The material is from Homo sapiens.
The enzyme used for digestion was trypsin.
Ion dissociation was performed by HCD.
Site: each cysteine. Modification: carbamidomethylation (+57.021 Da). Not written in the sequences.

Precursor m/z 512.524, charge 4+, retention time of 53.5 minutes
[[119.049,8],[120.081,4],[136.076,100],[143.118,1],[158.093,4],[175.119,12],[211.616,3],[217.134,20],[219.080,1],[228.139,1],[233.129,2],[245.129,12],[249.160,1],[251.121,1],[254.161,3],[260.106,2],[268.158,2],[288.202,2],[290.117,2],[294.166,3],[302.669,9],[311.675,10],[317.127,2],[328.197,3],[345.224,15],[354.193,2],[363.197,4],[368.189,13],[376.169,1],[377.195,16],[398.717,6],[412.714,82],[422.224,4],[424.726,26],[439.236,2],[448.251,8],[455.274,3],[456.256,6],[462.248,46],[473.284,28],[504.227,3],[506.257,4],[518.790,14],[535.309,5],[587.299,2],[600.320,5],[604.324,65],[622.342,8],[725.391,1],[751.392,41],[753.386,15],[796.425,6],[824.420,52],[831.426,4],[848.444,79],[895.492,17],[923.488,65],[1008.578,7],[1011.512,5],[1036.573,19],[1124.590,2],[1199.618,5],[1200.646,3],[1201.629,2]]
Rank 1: RHQISMAVIYPFMQGLR - 0.99
Modifications: none
Elemental formula: C92H147N27O22S2
Calculated monoisotopic mass: 2046.0655 Da
Bonds covered: 15 of 16
Neutral mass: 2046.067 Da
Order not shown by the fragments: R1-H2
Fragment assignments:
175.119: y1
288.202: y2
345.224: y3
473.284: y4
604.324: y5
302.669: y5 2+
751.392: y6
848.444: y7
424.726: y7 2+
1011.512: y8
506.257: y8 2+
1124.590: y9
439.236: y15 4+
294.166: b2
422.224: b3
211.616: b3 2+
535.309: b4
268.158: b4 2+
622.342: b5
311.675: b5 2+
753.386: b6
377.195: b6 2+
824.420: b7
412.714: b7 2+
923.488: b8
462.248: b8 2+
1036.573: b9
518.790: b9 2+
600.320: b10 2+
587.299: b15 3+
158.093: y1-NH3
328.197: y3-NH3
455.274: y4-H2O
456.256: y4-NH3
831.426: y7-NH3
368.189: b6-H2O 2+
725.391: a6
796.425: a7
895.492: a8
1008.578: a9
217.134: int(PF-CO)
219.080: int(SM)
245.129: int(PF)
260.106: int(MQ)
290.117: int(SMA)
317.127: int(MQG)
376.169: int(PFM)
504.227: int(PFMQ)
120.081: immonium F
136.076: immonium Y